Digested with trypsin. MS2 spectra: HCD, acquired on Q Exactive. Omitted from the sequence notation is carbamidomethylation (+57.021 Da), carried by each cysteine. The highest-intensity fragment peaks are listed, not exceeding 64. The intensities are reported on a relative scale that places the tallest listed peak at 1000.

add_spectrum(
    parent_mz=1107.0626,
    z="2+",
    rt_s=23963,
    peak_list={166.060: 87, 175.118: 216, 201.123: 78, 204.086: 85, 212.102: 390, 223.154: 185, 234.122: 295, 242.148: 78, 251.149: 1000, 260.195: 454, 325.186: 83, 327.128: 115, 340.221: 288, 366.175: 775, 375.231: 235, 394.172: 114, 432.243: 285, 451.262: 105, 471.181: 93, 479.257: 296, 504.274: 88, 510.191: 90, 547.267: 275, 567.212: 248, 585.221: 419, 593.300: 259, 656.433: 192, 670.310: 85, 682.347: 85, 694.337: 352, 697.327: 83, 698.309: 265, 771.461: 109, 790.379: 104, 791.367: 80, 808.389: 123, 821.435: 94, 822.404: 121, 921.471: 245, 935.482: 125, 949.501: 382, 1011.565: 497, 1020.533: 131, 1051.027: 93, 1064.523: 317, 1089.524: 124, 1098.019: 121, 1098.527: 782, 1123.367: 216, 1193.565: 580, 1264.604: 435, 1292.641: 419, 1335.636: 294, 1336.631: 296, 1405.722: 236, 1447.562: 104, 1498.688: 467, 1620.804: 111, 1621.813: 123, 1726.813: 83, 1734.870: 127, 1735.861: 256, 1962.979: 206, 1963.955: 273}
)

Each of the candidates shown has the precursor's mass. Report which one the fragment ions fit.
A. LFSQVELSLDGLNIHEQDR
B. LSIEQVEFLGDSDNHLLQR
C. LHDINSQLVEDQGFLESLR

Selected: C, LHDINSQLVEDQGFLESLR.

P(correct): 99%
Assignments: y1 (175.118); int SL (201.123); a2 (223.154); int QL (242.148); b2 (251.149); b3 (366.175); y3 (375.231); a4 (451.262); b4 (479.257); y4 (504.274); b5 (593.300); b7-H2O (790.379); b7-NH3 (791.367); b7 (808.389); y7 (821.435); b8 (921.471); y8 (949.501); b9 (1020.533); y9 (1064.523); prec-NH3 2+ (1098.527); y10 (1193.565); b11 (1264.604); y11 (1292.641); y12 (1405.722); y14 (1620.804); y14 isotope (1621.813); y15 (1734.870); y15 isotope (1735.861); y17 (1962.979)